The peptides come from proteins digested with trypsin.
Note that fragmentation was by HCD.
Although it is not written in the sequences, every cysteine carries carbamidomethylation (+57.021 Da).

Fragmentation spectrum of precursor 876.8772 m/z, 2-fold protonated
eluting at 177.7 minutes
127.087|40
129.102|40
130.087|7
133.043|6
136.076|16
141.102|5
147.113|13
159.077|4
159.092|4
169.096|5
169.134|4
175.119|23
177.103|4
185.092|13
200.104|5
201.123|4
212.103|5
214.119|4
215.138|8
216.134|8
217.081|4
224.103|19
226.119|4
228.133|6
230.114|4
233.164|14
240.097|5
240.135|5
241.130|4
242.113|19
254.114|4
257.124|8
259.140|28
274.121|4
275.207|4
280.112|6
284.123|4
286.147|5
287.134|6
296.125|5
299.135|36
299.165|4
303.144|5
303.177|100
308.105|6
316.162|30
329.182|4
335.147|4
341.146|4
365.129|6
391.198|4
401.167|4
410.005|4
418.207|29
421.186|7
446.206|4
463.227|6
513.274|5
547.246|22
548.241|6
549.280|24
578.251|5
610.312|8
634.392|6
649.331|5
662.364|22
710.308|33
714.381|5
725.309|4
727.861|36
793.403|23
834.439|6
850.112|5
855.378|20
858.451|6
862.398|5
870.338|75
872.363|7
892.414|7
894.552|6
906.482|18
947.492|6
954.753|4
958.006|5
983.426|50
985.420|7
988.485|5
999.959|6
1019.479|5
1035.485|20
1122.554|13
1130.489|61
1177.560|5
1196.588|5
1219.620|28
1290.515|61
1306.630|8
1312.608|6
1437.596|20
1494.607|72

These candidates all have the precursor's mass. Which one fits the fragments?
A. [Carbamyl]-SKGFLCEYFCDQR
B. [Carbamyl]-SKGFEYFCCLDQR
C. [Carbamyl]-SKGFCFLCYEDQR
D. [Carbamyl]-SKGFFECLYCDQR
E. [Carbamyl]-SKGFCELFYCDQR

The peptide is [Carbamyl]-SKGFCFLCYEDQR (C). b and y ion matches: 10 for A, 9 for B, 14 for C, 9 for D and 10 for E.

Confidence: 99%
Ions assigned: imm C(cam) (133.04) | imm Y (136.08) | y1 (175.12) | b2-H2O (241.13) | b2-NH3 (242.11) | b2 (259.14) | int. LC (274.12) | int. FC-CO (280.11) | y2-NH3 (286.15) | b3-NH3 (299.14) | y2 (303.18) | int. FC (308.11) | b3 (316.16) | int. GFC (365.13) | y3 (418.21) | b4-NH3 (446.21) | b4 (463.23) | y4 (547.25) | y5 (710.31) | y6 (870.34) | y7 (983.43) | y8 (1130.49) | y9 (1290.52) | y10 (1437.60) | y11 (1494.61)